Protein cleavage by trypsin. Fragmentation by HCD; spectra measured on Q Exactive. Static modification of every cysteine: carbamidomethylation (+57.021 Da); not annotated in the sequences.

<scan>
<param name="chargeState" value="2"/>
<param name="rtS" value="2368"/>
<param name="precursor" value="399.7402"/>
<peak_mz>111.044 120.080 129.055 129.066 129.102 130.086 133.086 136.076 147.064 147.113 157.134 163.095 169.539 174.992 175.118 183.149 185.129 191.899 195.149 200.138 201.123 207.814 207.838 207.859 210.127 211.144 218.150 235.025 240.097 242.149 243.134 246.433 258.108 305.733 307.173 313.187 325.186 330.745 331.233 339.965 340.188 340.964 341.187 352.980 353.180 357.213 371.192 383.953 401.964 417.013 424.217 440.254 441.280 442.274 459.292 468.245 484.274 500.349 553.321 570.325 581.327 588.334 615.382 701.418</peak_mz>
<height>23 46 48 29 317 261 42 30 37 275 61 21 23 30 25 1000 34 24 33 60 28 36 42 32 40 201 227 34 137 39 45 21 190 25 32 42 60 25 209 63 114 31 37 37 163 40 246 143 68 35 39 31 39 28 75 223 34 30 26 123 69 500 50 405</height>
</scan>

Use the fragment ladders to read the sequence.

Since the precursor at m/z 399.7402 has charge 2+, its neutral mass is 797.466 Da.

We read the y series from the C-terminus, starting from water plus a proton (19.018):
y1 147.113: +128.095 = K
y2 218.150: +71.037 = A
y3 331.233: +113.083 = L/I
y4 459.292: +128.059 = Q
y5 588.334: +129.042 = E
y6 701.418: +113.084 = L/I
Difference between MH+ and the last y ion: 97.06 = P

From a start of one proton (1.007), the b ions read from the N-terminal end:
b2 211.144: +210.137 = possibly L/I + P (order not shown)
b3 340.188: +129.044 = E
b4 468.245: +128.057 = Q
b5 581.327: +113.082 = L/I
What remains between the final b ion and the whole peptide (MH+, less water)? 199.14 = possibly A + K (order not shown)

The spectrum matches PIEQLAK, whose calculated mass is 797.465 Da. Caveat: nothing in these steps tells L from I.

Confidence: very strong
Fragment annotation: y1-H2O at 129.10 | y1-NH3 at 130.09 | y1 at 147.11 | internal LA-CO at 157.13 | a2 at 183.15 | internal LA at 185.13 | y2-H2O at 200.14 | y2-NH3 at 201.12 | b2 at 211.14 | y2 at 218.15 | internal EQ-H2O at 240.10 | internal QL at 242.15 | internal IE at 243.13 | internal EQ at 258.11 | internal QLA at 313.19 | y3 at 331.23 | b3 at 340.19 | internal IEQ-H2O at 353.18 | internal IEQ at 371.19 | y4-H2O at 441.28 | y4 at 459.29 | b4 at 468.25 | internal IEQL at 484.27 | y5-H2O at 570.33 | b5 at 581.33 | y5 at 588.33 | y6 at 701.42